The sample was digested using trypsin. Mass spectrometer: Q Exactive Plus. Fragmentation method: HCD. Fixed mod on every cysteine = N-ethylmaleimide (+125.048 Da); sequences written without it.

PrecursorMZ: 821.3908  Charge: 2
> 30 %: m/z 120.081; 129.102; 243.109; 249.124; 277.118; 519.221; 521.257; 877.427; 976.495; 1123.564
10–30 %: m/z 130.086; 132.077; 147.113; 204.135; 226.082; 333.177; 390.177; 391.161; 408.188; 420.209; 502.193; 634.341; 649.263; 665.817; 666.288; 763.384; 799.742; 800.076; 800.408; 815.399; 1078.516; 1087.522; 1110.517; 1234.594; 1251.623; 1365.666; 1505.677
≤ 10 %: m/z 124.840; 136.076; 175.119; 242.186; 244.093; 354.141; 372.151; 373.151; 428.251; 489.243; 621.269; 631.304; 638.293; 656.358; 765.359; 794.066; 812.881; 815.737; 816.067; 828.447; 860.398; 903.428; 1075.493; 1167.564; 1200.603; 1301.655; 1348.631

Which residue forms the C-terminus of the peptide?
Lysine, i.e. K.

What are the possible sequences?
FENQFVNEITSGQ(deam)K
Confidence in the match: 90%

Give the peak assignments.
{"F immonium": 120.081, "y1-H2O": 129.102, "y1-NH3": 130.086, "y1": 147.113, "EN-H2O internal": 226.082, "NQ internal": 243.109, "EN internal": 244.093, "a2": 249.124, "b2": 277.118, "y3": 333.177, "ENQ-H2O internal": 354.141, "ENQ internal": 372.151, "b3-H2O": 373.151, "NQF internal": 390.177, "b3": 391.161, "y4": 420.209, "NQFV internal": 489.243, "b4-NH3": 502.193, "b4": 519.221, "y5": 521.257, "y6": 634.341, "a5": 638.293, "b5-NH3": 649.263, "b5": 666.288, "y7": 763.384, "b6": 765.359, "precursor-NH3 2+": 812.881, "y8-NH3": 860.398, "y8": 877.427, "y9": 976.495, "y10": 1123.564, "y11-NH3": 1234.594, "y11": 1251.623, "y12": 1365.666}

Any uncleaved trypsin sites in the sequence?
No missed cleavages.

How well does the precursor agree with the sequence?
Compared with the calculated m/z (821.3914), the error amounts to -0.7 ppm.